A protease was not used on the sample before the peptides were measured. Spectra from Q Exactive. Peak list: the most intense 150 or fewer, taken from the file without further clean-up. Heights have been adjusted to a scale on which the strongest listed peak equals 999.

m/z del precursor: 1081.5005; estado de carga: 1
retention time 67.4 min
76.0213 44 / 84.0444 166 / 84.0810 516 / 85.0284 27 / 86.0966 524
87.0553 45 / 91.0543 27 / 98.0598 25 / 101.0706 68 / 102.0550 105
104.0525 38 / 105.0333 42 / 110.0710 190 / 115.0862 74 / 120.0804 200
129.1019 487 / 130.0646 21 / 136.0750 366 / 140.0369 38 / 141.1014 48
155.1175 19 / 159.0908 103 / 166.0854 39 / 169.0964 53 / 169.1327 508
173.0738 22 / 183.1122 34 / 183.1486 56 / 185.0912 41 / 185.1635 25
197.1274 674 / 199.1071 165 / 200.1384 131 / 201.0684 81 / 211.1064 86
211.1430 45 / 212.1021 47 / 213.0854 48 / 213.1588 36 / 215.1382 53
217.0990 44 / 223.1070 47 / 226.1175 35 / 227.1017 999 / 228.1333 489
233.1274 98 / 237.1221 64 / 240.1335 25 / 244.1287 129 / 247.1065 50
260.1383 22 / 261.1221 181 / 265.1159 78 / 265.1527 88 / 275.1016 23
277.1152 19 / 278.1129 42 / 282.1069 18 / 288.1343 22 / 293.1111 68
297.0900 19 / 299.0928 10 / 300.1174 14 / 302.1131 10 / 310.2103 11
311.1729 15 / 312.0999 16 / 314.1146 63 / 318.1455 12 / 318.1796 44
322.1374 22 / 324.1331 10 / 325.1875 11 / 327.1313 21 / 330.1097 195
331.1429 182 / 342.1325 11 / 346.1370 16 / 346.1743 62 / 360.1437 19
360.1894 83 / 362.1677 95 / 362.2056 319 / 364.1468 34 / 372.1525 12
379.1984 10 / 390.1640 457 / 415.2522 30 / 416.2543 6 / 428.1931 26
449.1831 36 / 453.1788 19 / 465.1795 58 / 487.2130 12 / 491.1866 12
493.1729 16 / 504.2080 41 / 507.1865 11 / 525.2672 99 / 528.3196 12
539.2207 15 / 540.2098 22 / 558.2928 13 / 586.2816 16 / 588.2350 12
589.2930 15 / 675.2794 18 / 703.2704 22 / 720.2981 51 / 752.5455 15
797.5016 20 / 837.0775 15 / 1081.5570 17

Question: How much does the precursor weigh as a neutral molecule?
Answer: That works out to 1080.493 Da: (m/z − 1.00728) × 1.

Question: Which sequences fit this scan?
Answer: NLCPEYPVF (confidence 99%)

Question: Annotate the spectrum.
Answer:
  84.04 immonium E-18
  86.10 immonium L/I
  87.06 a_1
  102.06 immonium E
  120.08 immonium F
  136.08 immonium Y
  166.09 y_1
  200.14 a_2
  228.13 b_2
  265.15 y_2
  312.10 internal-CPE-18
  330.11 internal-CPE
  331.14 b_3
  360.19 internal-YPV
  362.21 y_3
  372.15 internal-PEY-18
  390.16 internal-PEY
  428.19 b_4
  487.21 internal-PEYP
  493.17 internal-CPEY
  525.27 y_4
  539.22 b_5-18
  540.21 b_5-17
  586.28 internal-PEYPV
  703.27 b_6-17
  720.30 b_6

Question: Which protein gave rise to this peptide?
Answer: TNF receptor-associated factor 5 (TRAF5, O00463), residues 186 to 194.

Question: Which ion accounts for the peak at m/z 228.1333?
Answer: What appears at m/z 228.1333 is b_2, namely the first 2 residues (NL), charge 1+.

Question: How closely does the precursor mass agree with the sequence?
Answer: Calculation gives m/z 1081.5023, hence an error of -1.7 ppm.

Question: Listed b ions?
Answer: b2, b3, b4 and b6.